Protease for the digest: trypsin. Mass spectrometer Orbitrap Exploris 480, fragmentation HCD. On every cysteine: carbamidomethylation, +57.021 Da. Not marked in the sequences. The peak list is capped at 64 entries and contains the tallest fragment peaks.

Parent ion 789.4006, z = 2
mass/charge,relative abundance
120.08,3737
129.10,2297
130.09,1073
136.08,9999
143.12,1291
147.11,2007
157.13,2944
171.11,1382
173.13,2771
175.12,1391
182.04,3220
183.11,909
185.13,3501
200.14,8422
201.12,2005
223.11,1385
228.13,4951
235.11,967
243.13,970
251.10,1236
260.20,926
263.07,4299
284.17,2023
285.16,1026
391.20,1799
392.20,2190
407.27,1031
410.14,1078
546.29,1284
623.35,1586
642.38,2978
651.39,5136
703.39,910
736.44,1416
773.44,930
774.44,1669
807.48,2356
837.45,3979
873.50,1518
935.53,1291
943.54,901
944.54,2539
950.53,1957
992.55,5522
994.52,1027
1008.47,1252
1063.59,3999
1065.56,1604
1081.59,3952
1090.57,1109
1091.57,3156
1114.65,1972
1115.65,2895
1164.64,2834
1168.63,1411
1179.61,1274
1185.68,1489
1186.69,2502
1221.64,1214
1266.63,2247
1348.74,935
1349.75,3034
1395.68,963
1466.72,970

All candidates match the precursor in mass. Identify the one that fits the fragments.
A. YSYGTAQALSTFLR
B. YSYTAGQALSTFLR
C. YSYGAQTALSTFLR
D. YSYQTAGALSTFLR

B = YSYTAGQALSTFLR.

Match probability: 99%
Peak annotations: 175.12 is y1, 623.35 is y5, 736.44 is y6, 807.48 is y7, 935.53 is y8, 992.55 is y9, 1063.59 is y10, 1164.64 is y11, 251.10 is b2, 223.11 is a2, 120.08 is F immonium, 136.08 is Y immonium
Probable co-eluting peptide: DM(+15.99)FSPDLNPGELVK, charge 2, m/z 789.38; its peaks: 147.11 is y1, 263.07 is b2, 410.14 is b3, 642.38 is y6, 1081.59 is y10, 1168.63 is y11